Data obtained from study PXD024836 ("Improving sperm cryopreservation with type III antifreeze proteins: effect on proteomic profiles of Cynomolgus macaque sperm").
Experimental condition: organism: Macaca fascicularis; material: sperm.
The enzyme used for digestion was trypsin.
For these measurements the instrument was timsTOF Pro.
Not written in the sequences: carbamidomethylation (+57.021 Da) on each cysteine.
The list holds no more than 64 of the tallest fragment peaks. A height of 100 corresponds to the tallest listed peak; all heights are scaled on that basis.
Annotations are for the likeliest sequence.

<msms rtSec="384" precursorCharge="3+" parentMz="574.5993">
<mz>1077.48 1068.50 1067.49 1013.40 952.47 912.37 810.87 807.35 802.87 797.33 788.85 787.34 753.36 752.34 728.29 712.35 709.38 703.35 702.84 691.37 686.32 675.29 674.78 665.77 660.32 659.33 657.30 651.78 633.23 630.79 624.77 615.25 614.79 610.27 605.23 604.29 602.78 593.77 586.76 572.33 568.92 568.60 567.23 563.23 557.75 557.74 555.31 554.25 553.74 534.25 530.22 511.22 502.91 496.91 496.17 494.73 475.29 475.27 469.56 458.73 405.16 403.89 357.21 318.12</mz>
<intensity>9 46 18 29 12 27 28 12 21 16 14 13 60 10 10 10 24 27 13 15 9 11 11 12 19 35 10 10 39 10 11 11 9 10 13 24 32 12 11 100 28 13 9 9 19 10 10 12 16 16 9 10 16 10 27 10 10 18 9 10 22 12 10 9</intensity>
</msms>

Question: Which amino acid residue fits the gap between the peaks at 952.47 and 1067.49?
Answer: Delta = 115.02; match: aspartate (D) (residue mass 115.03).

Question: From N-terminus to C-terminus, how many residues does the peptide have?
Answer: Its length is 15 residues.

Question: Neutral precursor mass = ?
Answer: Multiplying (m/z − 1.00728) by 3 gives a neutral mass of 1720.776 Da.

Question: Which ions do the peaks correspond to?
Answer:
318.12  b_3
357.21  y_3-NH3
405.16  b_4
496.17  internal HDQD
534.25  y_9^2
555.31  y_5-NH3
568.60  precursor-H2O^3
568.92  precursor-NH3^3
572.33  y_5
593.77  y_10-H2O^2
602.78  y_10^2
615.25  b_11-H2O^2
659.33  y_11^2
665.77  b_12-H2O^2
674.78  b_12^2
675.29  b_12^2 13C
702.84  y_12^2
709.38  y_6
753.36  y_13^2
810.87  y_14^2
952.47  y_8
1013.40  b_9
1067.49  y_9

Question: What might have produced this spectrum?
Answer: TDTSLHDQDHPTLNK (0.99)

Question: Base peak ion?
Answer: m/z 572.33, ion y_5, the last 5 residues (PTLNK), charge 1+.